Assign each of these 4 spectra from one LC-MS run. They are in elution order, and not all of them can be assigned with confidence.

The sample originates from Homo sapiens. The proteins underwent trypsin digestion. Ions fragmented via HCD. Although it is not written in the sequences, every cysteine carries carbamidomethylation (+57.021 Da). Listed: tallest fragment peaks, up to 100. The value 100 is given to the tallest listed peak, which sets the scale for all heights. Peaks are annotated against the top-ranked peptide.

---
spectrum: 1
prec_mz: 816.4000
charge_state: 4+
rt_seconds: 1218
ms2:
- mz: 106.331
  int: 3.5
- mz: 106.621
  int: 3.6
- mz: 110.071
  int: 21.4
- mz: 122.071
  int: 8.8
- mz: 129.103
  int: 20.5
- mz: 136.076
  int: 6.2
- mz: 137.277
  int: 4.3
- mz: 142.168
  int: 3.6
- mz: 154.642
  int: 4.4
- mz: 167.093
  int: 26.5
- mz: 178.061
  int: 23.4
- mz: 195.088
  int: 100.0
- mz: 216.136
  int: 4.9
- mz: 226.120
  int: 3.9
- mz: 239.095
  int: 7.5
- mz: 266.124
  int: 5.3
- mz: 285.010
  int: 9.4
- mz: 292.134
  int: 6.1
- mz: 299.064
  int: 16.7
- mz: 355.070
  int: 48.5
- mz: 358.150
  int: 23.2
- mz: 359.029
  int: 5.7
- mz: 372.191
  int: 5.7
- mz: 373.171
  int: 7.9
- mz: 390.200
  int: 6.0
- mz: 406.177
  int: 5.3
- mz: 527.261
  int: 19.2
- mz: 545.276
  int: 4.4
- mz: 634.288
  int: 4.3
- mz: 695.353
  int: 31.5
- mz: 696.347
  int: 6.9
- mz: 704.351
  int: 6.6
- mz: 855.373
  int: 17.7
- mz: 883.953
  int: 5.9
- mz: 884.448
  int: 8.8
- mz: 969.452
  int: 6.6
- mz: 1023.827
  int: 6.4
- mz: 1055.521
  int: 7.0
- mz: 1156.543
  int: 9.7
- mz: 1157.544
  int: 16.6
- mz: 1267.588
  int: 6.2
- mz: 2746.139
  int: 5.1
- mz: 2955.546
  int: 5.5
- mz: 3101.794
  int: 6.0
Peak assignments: 390.200 (y3 +QDK), 527.261 (y4 +H), 695.353 (y6 +PA), 855.373 (y7 +C), 1156.543 (y10 +TSL), 195.088 (b2 +GH), 358.150 (b3 +Y), 129.103 (y1-H2O), 372.191 (y3-H2O), 373.171 (y3-NH3), 1267.588 (y11-NH3), 634.288 (y11-NH3++), 167.093 (a2), 216.136 (internal SK), 266.124 (internal HQ), 110.071 (imm H), 136.076 (imm Y)
Proposed sequence: GHYQNVVEVREEHSSKVQTSLCPAHQDK (90%)
Observed mass: 3261.571 Da

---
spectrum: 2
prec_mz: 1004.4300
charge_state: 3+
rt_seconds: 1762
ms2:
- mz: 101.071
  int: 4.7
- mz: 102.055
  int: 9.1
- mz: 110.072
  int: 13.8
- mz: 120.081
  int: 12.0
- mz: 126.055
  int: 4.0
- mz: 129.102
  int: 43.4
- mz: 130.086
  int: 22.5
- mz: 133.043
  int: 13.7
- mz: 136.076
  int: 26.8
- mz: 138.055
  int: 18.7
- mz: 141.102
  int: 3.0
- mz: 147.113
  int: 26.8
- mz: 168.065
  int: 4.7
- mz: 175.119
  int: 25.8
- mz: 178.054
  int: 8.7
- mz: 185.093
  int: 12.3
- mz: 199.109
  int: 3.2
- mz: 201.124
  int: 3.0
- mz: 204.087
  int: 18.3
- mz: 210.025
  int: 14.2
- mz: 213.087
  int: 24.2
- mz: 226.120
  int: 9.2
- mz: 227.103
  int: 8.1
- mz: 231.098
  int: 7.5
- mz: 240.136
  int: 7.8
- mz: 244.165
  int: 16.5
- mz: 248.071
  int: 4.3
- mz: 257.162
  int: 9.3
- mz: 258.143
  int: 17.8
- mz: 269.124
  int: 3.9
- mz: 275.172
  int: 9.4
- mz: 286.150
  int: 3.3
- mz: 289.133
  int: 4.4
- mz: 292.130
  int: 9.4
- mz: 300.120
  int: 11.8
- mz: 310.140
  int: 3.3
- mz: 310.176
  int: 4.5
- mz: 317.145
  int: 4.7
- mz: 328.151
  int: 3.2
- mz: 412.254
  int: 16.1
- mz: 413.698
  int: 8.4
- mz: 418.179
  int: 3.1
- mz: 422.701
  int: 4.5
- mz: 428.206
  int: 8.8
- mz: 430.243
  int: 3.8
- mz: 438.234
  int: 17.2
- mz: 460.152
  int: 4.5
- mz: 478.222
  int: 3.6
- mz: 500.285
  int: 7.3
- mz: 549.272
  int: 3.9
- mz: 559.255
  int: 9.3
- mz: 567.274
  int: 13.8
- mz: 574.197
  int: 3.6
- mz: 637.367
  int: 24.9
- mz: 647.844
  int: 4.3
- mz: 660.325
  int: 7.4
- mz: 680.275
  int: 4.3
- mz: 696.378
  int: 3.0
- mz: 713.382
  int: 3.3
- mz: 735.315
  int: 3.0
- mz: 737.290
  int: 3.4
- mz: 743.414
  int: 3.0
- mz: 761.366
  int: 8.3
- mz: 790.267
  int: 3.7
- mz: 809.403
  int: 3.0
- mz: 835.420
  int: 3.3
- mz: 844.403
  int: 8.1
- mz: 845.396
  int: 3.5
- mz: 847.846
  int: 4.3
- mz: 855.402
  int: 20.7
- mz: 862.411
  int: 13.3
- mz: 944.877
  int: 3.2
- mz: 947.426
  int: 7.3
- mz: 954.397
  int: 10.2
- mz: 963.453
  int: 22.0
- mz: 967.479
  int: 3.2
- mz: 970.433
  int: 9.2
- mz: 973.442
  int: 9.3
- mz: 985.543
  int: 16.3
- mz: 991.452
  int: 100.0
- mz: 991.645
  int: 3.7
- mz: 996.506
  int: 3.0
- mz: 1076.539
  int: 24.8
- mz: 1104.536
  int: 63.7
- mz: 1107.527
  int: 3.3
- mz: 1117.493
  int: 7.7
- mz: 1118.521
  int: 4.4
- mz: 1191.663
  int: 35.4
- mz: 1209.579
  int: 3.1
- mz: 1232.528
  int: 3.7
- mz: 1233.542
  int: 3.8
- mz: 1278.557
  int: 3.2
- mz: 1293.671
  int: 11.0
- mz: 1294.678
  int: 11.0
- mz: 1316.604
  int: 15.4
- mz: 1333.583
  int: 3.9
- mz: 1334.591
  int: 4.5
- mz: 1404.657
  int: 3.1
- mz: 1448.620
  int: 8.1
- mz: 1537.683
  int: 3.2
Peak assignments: 147.113 (y1 +K), 275.172 (y2 +Q), 438.234 (y3 +Y), 567.274 (y4 +E), 855.402 (y6 +CK), 428.206 (y6++), 970.433 (y7 +D), 1117.493 (y8 +F), 559.255 (y8++), 1232.528 (y9 +D), 1333.583 (y10 +T), 847.846 (y13++ +SCN), 286.150 (b2 +ER), 500.285 (b4 +LT), 660.325 (b5 +C), 761.366 (b6 +T), 862.411 (b7 +T), 991.452 (b8 +E), 1104.536 (b9 +L), 1316.604 (b11 +PD), 129.102 (y1-H2O), 130.086 (y1-NH3), 257.162 (y2-H2O), 258.143 (y2-NH3), 549.272 (y4-H2O), 944.877 (y15-H2O++), 269.124 (b2-NH3), 844.403 (b7-H2O), 845.396 (b7-NH3), 422.701 (b7-H2O++), 973.442 (b8-H2O), 102.055 (a1), 963.453 (a8), 1076.539 (a9), 185.093 (internal PD-CO), 213.087 (internal PD), 231.098 (internal TE), 248.071 (internal SC), 289.133 (internal CK), 292.130 (internal YQ), 300.120 (internal PDS), 418.179 (internal CKE), 460.152 (internal PDSC), 574.197 (internal PDSCN), 101.071 (imm Q), 120.081 (imm F), 133.043 (imm C(cam)), 136.076 (imm Y), 1233.542 (y9 13C), 1334.591 (y10 13C)
Proposed sequence: ERLTCTTELPDSCNTDFDCKEYQK picked at isotope +1 (55%); ERLTCTTELPDSCN[Deamidated]TDFDCKEYQK (35%)
Observed mass: 3010.268 Da (M+1 peak)

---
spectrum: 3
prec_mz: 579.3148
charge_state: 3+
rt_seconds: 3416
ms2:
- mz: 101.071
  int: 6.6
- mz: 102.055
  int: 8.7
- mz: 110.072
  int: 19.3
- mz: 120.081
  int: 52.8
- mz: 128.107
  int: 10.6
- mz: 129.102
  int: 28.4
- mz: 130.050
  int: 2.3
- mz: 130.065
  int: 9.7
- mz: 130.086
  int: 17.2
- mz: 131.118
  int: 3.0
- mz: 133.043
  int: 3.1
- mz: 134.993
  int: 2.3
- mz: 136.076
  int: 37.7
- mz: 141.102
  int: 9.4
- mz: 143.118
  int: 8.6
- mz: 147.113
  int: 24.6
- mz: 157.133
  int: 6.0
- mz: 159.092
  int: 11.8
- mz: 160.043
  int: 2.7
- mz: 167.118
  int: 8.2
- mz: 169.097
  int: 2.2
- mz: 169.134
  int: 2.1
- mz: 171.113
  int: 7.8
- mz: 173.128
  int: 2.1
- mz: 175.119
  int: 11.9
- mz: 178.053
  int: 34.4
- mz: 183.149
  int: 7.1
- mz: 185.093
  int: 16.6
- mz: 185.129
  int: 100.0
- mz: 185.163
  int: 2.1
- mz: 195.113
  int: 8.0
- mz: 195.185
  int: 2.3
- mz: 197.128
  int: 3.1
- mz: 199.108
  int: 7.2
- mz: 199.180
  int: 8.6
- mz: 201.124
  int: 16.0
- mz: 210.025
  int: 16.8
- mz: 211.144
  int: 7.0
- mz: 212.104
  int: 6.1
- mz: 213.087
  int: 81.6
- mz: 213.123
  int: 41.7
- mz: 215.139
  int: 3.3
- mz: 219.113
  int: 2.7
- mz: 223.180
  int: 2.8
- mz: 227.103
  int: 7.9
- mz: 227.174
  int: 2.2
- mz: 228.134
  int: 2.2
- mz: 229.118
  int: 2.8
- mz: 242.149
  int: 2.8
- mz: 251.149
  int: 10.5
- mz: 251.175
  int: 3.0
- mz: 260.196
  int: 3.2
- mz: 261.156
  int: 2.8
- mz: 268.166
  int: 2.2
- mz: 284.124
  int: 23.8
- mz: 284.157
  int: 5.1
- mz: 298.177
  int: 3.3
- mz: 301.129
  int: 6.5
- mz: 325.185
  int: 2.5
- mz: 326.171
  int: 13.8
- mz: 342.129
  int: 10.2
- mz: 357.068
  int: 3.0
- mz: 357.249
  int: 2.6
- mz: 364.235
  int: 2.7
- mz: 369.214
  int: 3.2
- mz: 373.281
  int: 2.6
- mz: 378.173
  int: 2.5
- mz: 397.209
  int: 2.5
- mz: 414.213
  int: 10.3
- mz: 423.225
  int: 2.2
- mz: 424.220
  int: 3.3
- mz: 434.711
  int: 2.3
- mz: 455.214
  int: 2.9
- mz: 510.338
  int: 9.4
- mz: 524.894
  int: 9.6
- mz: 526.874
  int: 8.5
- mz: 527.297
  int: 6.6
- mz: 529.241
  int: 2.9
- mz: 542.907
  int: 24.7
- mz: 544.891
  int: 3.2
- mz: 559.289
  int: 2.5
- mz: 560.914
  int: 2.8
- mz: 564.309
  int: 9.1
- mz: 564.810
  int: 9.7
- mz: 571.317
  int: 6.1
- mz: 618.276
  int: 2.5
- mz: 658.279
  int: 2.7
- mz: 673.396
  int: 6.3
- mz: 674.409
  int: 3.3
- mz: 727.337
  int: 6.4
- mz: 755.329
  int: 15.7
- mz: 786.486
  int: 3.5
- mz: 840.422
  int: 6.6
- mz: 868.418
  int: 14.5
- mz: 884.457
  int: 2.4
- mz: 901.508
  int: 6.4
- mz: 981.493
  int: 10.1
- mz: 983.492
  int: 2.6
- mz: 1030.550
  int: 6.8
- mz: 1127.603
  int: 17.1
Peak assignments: 147.113 (y1 +K), 260.196 (y2 +I), 373.281 (y3 +L), 510.338 (y4 +H), 673.396 (y5 +Y), 786.486 (y6 +L), 901.508 (y7 +D), 1030.550 (y8 +E), 1127.603 (y9 +P), 564.309 (y9++), 213.123 (b2 +[Acetyl]-GL), 284.157 (b3 +A), 129.102 (y1-H2O), 130.086 (y1-NH3), 195.113 (b2-H2O), 185.129 (a2), 284.124 (internal APD), 326.171 (internal PDL), 342.129 (internal PED), 364.235 (internal HLI), 397.209 (internal LAPD), 414.213 (internal LYH), 423.225 (internal PDLP), 455.214 (internal DLPE), 527.297 (internal LYHL), 529.241 (internal DLYH), 618.276 (internal PEDLY), 755.329 (internal PEDLYH), 102.055 (imm E), 110.072 (imm H), 136.076 (imm Y), 564.810 (y9++ 13C)
Proposed sequence: [Acetyl]-GLAPDLPEDLYHLIK (99%)
Observed mass: 1734.923 Da

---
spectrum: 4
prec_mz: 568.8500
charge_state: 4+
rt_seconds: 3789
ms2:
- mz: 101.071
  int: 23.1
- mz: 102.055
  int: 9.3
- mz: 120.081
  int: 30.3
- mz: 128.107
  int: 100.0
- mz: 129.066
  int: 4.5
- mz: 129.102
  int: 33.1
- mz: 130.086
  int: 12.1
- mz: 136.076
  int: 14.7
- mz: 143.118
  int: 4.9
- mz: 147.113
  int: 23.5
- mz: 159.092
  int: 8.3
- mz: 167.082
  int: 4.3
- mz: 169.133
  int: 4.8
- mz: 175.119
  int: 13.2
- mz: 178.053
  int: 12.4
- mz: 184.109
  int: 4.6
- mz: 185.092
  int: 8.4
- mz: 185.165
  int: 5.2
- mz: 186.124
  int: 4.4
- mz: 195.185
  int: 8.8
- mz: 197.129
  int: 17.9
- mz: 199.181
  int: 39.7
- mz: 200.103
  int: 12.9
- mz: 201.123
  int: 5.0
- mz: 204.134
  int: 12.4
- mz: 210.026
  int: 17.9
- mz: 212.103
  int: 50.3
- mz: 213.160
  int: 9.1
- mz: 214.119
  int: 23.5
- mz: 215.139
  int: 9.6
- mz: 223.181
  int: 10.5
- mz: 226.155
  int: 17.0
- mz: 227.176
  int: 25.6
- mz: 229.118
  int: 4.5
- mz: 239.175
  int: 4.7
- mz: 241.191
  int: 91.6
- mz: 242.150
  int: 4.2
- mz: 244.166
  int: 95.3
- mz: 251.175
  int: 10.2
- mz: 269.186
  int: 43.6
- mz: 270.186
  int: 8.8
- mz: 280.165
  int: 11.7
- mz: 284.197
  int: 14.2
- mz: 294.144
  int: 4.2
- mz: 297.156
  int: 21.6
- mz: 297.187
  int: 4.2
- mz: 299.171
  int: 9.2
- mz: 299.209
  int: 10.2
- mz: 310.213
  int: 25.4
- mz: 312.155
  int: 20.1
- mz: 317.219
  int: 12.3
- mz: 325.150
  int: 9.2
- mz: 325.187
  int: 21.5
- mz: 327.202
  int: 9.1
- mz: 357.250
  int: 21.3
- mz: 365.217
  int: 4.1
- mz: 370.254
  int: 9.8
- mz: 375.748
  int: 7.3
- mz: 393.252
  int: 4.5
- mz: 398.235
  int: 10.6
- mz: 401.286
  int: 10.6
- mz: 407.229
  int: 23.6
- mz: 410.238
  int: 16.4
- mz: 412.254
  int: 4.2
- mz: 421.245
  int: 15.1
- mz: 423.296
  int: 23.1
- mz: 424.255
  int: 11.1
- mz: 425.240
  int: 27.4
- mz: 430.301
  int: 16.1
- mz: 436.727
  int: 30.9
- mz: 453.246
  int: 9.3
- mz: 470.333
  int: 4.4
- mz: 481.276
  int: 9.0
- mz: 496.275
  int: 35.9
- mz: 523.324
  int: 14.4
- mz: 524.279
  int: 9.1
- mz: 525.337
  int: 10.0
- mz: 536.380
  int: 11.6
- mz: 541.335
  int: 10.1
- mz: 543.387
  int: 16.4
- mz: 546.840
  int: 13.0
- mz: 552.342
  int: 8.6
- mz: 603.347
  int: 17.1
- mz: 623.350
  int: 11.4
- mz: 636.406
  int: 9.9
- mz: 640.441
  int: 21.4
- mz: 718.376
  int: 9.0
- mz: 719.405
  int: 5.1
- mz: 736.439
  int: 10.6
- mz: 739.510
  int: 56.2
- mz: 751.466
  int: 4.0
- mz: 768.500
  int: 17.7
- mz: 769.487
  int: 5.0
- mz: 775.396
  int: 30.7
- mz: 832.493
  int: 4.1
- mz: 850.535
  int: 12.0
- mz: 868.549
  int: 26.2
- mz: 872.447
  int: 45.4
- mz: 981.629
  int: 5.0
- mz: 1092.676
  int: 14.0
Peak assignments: 147.113 (y1 +K), 244.166 (y2 +P), 357.250 (y3 +L), 470.333 (y4 +L), 640.441 (y6 +AV), 768.500 (y7 +Q), 1092.676 (y10 +PNI), 546.840 (y10++), 227.176 (b2 +LL), 284.197 (b3 +G), 541.335 (b6 +GVT), 129.102 (y1-H2O), 130.086 (y1-NH3), 226.155 (y2-H2O), 751.466 (y7-NH3), 523.324 (b6-H2O), 636.406 (b7-H2O), 199.181 (a2), 101.071 (imm Q)
Proposed sequence: LLGGVTIAQGGVLPNIQAVLLPK picked at isotope +1 (90%)
Observed mass: 2271.371 Da (M+1 peak)